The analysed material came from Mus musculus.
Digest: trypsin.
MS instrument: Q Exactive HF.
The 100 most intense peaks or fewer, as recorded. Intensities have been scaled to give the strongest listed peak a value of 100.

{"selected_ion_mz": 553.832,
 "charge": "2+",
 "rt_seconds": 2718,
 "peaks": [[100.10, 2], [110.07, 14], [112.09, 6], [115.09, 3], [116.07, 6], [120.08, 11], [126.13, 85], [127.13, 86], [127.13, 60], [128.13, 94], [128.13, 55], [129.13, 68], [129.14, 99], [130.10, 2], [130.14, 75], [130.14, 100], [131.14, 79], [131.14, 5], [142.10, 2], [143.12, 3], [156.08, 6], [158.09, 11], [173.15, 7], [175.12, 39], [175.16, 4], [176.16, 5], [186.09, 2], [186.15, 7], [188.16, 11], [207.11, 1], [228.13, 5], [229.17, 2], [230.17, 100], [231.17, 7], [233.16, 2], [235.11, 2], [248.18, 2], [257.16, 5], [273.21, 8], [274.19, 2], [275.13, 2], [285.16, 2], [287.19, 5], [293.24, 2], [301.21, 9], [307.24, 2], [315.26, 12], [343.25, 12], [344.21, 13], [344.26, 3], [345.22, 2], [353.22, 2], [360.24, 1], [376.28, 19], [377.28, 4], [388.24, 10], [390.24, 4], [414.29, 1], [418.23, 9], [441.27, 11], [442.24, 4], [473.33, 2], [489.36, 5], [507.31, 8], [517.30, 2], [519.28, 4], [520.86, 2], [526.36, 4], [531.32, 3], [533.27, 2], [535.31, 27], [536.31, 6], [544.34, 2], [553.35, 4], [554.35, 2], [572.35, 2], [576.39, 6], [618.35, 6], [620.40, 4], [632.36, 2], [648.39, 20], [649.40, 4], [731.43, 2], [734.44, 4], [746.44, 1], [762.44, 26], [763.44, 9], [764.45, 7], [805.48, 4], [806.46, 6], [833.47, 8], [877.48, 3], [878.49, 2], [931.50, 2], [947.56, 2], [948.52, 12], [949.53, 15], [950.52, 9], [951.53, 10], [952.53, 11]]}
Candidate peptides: {"[+229.1629]-ASFLNAVR": 0.99}
Modifications: a TMT 6/10/11-plex tag on the N-terminus
Calculated mass: 1105.6447 Da
Matched intensity: 79%
Source protein: Evolutionarily conserved signaling intermediate in Toll pathway, mitochondrial (Ecsit, Q9QZH6)
Organism: Mus musculus
Measured neutral mass: 1105.649 Da
Order taken from the database: none
What each peak is: 112.09 [imm(R-NH3)], 120.08 [imm(F)], 126.13 [reporter], 127.13 [reporter], 127.13 [reporter], 128.13 [reporter], 128.13 [reporter], 129.13 [reporter], 129.14 [reporter], 130.14 [reporter], 130.14 [reporter], 131.14 [reporter], 131.14 [reporter], 158.09 [y1-NH3], 175.12 [y1], 230.17 [tag ion], 231.17 [tag ion M+1], 257.16 [y2-NH3], 273.21 [a1], 274.19 [y2], 285.16 [int. NAV], 301.21 [b1], 345.22 [y3], 360.24 [a2], 388.24 [b2], 442.24 [y4-NH3], 507.31 [a3], 517.30 [b3-H2O], 535.31 [b3], 536.31 [b3 M+1], 572.35 [y5], 620.40 [a4], 648.39 [b4], 649.40 [b4 M+1], 734.44 [a5], 762.44 [b5], 763.44 [b5 M+1], 805.48 [a6], 806.46 [y7], 833.47 [b6]